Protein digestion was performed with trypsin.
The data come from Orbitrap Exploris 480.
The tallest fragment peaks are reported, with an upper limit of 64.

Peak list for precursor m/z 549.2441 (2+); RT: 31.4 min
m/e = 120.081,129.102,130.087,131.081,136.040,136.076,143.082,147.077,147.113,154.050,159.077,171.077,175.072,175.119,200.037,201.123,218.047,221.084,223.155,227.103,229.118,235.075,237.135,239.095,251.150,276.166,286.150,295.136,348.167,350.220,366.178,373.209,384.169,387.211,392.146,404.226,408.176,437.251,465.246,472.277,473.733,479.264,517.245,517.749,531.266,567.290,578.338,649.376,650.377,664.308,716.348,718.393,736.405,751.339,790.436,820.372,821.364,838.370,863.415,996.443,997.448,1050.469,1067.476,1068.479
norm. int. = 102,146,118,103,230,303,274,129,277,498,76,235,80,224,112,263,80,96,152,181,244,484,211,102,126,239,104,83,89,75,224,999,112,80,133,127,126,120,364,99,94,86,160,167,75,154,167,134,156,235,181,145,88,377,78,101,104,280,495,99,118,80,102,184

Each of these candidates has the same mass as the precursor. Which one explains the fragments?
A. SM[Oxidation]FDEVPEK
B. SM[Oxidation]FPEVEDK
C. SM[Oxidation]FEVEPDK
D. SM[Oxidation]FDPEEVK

SM[Oxidation]FDEVPEK, choice A. Totals of matched b and y ions: 6 for A, 4 for B, 4 for C and 4 for D.

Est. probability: 99%
Peak identities:
120.081: Imm-F
129.102: y1-H2O
130.087: y1-NH3
147.113: y1
171.077: b2-CH4SO
235.075: b2
373.209: y3
392.146: int. FDE
472.277: y4
517.245: precursor-CH4SO^2
517.749: precursor-CH4SO^2 13C
716.348: y6
863.415: y7